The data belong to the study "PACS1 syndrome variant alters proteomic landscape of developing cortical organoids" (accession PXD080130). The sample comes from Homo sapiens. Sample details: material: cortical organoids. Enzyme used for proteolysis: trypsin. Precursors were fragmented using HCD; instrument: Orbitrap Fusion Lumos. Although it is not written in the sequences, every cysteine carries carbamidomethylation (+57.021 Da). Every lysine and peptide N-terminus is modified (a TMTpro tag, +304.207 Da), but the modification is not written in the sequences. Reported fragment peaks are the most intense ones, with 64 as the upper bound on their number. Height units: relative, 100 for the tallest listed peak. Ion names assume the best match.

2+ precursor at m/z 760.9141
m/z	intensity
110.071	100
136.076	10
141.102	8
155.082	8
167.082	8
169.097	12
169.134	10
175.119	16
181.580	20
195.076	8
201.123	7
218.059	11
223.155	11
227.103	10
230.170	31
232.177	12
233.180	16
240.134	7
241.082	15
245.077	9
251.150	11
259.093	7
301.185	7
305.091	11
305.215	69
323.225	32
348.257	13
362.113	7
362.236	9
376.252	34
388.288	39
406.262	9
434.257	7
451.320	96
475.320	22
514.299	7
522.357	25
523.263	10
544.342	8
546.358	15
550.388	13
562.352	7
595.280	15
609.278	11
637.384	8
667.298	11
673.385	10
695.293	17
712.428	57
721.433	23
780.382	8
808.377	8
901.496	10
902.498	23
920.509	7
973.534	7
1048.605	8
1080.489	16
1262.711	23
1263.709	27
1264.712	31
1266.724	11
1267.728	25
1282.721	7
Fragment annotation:
  305.215 tag ion
  348.257 a1
  376.252 b1
  451.320 y1
  475.320 b2
  522.357 y2
  544.342 b3-H3PO4
  637.384 y3
  673.385 b4-H3PO4
  901.496 b6-H3PO4
Interpretation: AVS[+79.9663]ELDAK (0.99)
Monoisotopic mass: 1519.8144 Da
Error: -0.5 ppm
Bonds covered: 5 of 7
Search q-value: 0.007
Protein match: Tyrosine 3-monooxygenase (TH, P07101)
Protein positions: 17-24
Neutral mass: 1519.814 Da